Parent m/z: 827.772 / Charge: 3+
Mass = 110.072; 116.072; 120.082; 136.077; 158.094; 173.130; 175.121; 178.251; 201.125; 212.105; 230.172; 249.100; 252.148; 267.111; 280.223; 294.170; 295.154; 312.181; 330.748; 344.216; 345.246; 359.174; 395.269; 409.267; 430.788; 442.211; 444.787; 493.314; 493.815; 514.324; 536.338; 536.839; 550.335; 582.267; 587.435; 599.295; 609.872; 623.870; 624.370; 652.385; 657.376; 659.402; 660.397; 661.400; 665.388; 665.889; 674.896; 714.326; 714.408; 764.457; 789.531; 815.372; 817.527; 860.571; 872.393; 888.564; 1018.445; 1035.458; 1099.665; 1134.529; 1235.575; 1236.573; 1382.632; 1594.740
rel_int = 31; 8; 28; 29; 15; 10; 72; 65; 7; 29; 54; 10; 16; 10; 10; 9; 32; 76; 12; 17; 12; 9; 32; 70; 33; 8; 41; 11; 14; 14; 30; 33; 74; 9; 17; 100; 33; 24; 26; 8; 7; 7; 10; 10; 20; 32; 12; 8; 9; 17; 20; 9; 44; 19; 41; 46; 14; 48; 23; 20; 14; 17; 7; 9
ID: [+229.1629]-K[+229.1629]TEAPNFTVYGTDGTEHR (secure)
Molecular formula: C103[13C]8H171N27[15N]2O35 | Monoisotopic mass: 2480.2701 Da | Cleavages seen: 14 of 17 | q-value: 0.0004 | Observed mass: 2480.294 Da | Residues the ladder does not order: T2-E3, G14-E16
Explained peaks:
imm H	110.072
imm F	120.082
imm Y	136.077
y(1)-NH3	158.094
TV-CO internal	173.130
y(1)	175.121
TV internal	201.125
PN internal	212.105
intact tag	230.172
EH-H2O internal	249.100
EH internal	267.111
y(2)-H2O	294.170
y(2)-NH3	295.154
y(2)	312.181
PNF internal	359.174
b(3)++	409.267
b(4)++	444.787
b(5)++	493.314
b(6)++	550.335
y(5)-NH3	582.267
b(1)	587.435
y(5)	599.295
b(7)++	623.870
b(7)++ M+1	624.370
b(8)-H2O++	665.388
b(8)-H2O++ M+1	665.889
y(6)	714.326
a(3)	789.531
y(7)	815.372
b(3)	817.527
a(4)	860.571
y(8)	872.393
b(4)	888.564
y(9)	1035.458
b(6)	1099.665
y(10)	1134.529
y(11)	1235.575
y(11) M+1	1236.573

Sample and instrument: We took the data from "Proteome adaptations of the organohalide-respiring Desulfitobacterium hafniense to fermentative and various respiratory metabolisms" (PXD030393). Organism: Desulfitobacterium hafniense DCB-2. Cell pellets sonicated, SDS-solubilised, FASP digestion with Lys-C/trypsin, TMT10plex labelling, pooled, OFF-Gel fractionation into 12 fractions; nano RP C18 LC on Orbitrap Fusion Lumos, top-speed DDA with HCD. Experimental condition: strain: DCB-2; material: cells; extract: OFF-Gel peptide fraction; fraction: 06. Enzyme: trypsin. Mass spectrometer Orbitrap Fusion Lumos, fragmentation HCD.